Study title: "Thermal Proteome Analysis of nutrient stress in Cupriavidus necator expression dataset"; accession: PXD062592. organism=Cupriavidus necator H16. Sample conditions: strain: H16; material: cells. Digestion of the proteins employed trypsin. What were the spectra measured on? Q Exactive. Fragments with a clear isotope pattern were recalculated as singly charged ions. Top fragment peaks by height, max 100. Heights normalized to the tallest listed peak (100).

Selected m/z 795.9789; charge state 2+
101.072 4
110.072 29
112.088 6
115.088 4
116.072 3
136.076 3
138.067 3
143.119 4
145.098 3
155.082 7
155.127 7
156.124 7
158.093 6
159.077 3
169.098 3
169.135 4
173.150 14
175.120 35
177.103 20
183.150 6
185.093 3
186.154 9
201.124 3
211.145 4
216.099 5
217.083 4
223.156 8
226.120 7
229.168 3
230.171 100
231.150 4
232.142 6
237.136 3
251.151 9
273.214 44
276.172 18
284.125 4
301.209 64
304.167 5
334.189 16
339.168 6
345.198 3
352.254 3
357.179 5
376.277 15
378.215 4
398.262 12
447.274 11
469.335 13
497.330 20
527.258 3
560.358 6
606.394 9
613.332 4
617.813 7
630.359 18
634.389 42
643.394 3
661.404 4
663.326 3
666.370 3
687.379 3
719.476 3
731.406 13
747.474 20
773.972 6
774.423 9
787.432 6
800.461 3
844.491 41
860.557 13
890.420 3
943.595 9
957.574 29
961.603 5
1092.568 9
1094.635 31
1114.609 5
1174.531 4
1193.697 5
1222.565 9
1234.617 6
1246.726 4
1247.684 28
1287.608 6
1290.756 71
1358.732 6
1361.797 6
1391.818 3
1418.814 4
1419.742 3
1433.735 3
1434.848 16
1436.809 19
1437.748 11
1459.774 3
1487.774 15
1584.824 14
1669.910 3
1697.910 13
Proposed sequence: (tmt)-APVHILTPSATVR
Estimated confidence: high, 99%
Modified residues: a TMT 6/10/11-plex tag on the N-terminus
Elemental formula: C69[13C]4H124N19[15N]O19
Bond coverage: 8 of 12
From protein: Malic enzyme (NAD-binding) (maeA, Q0K6Z3)
Species: Cupriavidus necator
Explained peaks:
ion	m/z
y1	175.120
y6	630.359
y7	731.406
y8	844.491
y9	957.574
y10	1094.635
y11	1193.697
y12	1290.756
b1	301.209
b2	398.262
b3	497.330
b4	634.389
b5	747.474
b6	860.557
b7	961.603
y1-NH3	158.093
y6-NH3	613.332
b7-H2O	943.595
a1	273.214
a3	469.335
a4	606.394
a5	719.476
int. SA	159.077
int. PS	185.093
int. TV	201.124
int. HI-CO	223.156
int. VH	237.136
int. HI	251.151
int. PVH	334.189
int. TPSA	357.179
int. PVHI	447.274
int. PVHIL	560.358
int. PVHILT	661.404
imm H	110.072
imm R-NH3	112.088
whole tag	230.171